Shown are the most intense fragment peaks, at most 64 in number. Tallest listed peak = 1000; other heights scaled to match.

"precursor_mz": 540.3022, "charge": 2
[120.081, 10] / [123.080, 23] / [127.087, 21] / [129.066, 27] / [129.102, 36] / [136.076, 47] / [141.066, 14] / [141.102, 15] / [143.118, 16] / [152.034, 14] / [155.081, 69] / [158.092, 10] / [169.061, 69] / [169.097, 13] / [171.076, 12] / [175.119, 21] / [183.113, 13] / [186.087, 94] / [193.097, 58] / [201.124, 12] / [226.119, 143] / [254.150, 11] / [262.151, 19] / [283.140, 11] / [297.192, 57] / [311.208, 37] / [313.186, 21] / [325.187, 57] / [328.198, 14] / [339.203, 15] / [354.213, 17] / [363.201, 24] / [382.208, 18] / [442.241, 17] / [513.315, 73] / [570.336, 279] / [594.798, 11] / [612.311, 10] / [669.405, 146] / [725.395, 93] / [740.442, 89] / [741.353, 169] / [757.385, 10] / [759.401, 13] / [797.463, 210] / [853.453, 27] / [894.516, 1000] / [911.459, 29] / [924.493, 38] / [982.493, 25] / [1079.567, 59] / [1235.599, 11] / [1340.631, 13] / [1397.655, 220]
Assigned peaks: 127.087 is int PG-CO, 129.066 is int GA, 141.102 is int PA-CO, 155.081 is int PG, 158.092 is a2, 169.061 is b2-NH3, 169.097 is int PA, 175.119 is y1, 186.087 is b2, 226.119 is int QP, 254.150 is int VGP, 283.140 is b3, 325.187 is int PGAV, 328.198 is y3-NH3, 339.203 is int PAGI, 382.208 is int PGAVG, 513.315 is y5, 570.336 is y6, 669.405 is y7, 740.442 is y8, 797.463 is y9, 894.516 is y10
Interpretation: GQPGAVGPAGIR
Conf.: secure
Chemical formula: C46H78N16O14 | Calculated monoisotopic mass: 1078.5883 Da | Error: +1.4 ppm | Share of listed intensity explained: 67% | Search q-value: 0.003 | Protein match: Collagen type I alpha 2 chain (COL1A2, A0A8C6E6G6) | Position in protein: 1067-1078 | Measured neutral mass: 1078.590 Da | Peptide ends: one end was not made by the enzyme | Order not fixed by the main ion series: G1-Q2, P8-I11

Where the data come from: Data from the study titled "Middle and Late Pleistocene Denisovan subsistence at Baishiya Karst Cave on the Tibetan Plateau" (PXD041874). Sample conditions: material: bone; setting: modern reference specimen. Proteolytic enzyme: trypsin. Mass spectrometer used: Orbitrap Exploris 480.